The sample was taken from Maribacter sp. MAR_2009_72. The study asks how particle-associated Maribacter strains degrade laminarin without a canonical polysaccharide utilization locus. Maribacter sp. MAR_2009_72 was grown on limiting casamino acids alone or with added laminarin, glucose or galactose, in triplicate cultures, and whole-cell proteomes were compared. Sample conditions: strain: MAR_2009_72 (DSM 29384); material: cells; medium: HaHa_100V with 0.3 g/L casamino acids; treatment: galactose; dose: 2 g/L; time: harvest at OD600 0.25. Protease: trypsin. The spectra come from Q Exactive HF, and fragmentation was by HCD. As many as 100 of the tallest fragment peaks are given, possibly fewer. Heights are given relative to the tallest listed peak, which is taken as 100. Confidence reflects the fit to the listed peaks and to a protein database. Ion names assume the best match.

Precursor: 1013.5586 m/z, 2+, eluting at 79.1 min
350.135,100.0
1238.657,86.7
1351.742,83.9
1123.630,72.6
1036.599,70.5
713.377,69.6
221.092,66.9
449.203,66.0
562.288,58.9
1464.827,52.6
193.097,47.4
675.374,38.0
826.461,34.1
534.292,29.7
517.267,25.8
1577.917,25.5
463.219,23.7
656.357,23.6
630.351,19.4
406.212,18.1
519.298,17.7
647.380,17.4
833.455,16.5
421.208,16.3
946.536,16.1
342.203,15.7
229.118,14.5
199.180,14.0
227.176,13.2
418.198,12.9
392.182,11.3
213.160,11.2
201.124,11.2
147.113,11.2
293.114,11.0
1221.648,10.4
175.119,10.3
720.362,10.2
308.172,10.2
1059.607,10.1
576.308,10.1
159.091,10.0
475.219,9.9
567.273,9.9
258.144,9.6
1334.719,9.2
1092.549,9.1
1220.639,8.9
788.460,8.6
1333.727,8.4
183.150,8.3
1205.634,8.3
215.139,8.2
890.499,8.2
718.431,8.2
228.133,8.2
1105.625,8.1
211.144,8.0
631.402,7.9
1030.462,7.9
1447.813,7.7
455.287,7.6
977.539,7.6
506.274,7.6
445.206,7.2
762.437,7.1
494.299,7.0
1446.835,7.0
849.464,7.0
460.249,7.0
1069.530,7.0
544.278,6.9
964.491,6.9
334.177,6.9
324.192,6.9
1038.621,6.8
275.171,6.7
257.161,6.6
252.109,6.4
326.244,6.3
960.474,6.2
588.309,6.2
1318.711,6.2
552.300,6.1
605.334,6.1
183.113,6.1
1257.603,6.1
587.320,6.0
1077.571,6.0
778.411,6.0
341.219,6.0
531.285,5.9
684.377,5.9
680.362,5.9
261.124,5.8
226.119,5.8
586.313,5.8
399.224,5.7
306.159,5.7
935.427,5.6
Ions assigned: 147.113 [y(1) +K] | 275.171 [y(2) +Q] | 406.212 [y(3) +M] | 519.298 [y(4) +L] | 656.357 [y(5) +H] | 713.377 [y(6) +G] | 826.461 [y(7) +I] | 1036.599 [y(9) +PI] | 1123.630 [y(10) +S] | 1238.657 [y(11) +D] | 1351.742 [y(12) +L] | 1464.827 [y(13) +L] | 1577.917 [y(14) +L] | 221.092 [b(2) +GY] | 350.135 [b(3) +E] | 449.203 [b(4) +V] | 562.288 [b(5) +L] | 675.374 [b(6) +L] | 788.460 [b(7) +L] | 257.161 [y(2)-H2O] | 258.144 [y(2)-NH3] | 1105.625 [y(10)-H2O] | 1220.639 [y(11)-H2O] | 1333.727 [y(12)-H2O] | 1334.719 [y(12)-NH3] | 544.278 [b(5)-H2O] | 193.097 [a(2)] | 421.208 [a(4)] | 534.292 [a(5)] | 647.380 [a(6)] | 183.150 [int(PI-CO)] | 199.180 [int(LL-CO)] | 201.124 [int(EV-CO)] | 211.144 [int(PI)] | 213.160 [int(VL)] | 227.176 [int(LL)] | 229.118 [int(EV)] | 293.114 [int(YE)] | 308.172 [int(IGH)] | 324.192 [int(EVL-H2O)] | 326.244 [int(VLL)] | 342.203 [int(EVL)] | 392.182 [int(YEV)] | 455.287 [int(EVLL)] | 1221.648 [y(11)-H2O M+1]
Matches: {"GYEVLLLDSPIIGHLMQK": "confident"}
Modifications: none | Formula: C93H152N22O26S | Calculated monoisotopic mass: 2025.0969 Da | Bonds covered: 15 of 17 | Stretches of unproven order: G1-Y2, P10-I11